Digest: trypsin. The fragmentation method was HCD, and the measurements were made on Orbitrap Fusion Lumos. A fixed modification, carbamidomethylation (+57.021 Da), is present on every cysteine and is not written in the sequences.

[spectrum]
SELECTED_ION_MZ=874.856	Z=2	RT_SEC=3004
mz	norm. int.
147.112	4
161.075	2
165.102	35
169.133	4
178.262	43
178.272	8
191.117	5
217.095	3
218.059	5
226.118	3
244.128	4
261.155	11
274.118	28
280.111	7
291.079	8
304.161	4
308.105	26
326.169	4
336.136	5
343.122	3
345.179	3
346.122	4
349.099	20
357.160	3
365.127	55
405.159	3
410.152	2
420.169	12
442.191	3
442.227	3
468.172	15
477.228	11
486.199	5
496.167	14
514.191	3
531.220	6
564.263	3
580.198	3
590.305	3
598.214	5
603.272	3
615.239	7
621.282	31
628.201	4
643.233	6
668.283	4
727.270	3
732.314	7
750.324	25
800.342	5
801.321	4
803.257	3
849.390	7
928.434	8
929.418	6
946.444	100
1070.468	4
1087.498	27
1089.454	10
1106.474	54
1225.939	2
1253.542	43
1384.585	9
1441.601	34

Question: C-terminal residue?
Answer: K, lysine.

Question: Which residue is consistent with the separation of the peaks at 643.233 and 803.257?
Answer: The gap comes to 160.024. The residue that fits is cysteine (C) with carbamidomethylation, residue mass 160.031.

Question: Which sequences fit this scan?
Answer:
1. FCGMFCPVEGSSENK (0.99)

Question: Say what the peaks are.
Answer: {"y1": 147.112, "int CG": 218.059, "y2-NH3": 244.128, "y2": 261.155, "a2": 280.111, "b2": 308.105, "int PVE": 326.169, "int GMF": 336.136, "int CGM": 349.099, "int CPV": 357.160, "b3": 365.127, "int FCP": 405.159, "a4": 468.172, "y4": 477.228, "int CPVE": 486.199, "b4": 496.167, "y5": 564.263, "y6-H2O": 603.272, "a5": 615.239, "y6": 621.282, "b5": 643.233, "y7-H2O": 732.314, "y7": 750.324, "y14(2+)": 801.321, "b6": 803.257, "y8": 849.390, "y9-H2O": 928.434, "y9-NH3": 929.418, "y9": 946.444, "y10-NH3": 1089.454, "y10": 1106.474, "y11": 1253.542, "y12": 1384.585, "y13": 1441.601}